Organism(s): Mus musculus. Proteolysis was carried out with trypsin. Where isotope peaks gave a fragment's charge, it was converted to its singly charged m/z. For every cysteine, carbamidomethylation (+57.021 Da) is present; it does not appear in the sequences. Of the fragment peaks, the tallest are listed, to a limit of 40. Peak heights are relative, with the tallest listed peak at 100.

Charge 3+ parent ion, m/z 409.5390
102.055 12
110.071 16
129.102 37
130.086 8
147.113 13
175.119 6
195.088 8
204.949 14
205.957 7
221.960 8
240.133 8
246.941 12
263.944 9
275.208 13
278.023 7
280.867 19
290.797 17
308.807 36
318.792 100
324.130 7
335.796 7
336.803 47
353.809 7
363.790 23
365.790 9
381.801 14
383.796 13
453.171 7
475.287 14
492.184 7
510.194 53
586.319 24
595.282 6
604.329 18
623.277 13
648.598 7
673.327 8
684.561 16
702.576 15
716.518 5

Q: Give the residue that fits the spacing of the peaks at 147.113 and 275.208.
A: Difference 128.095, in line with lysine (K) (residue mass 128.095).

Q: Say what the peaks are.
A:
147.11 y1+
275.21 y2+
475.29 y4+
604.33 y5+
195.09 b2+
324.13 b3+
453.17 b4+
510.19 b5+
623.28 b6+
129.10 y1-H2O+
130.09 y1-NH3+
586.32 y5-H2O+
492.18 b5-H2O+
595.28 a6+
102.06 immonium E
110.07 immonium H

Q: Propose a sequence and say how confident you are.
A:
* HGEEGIEAEKK [0.99]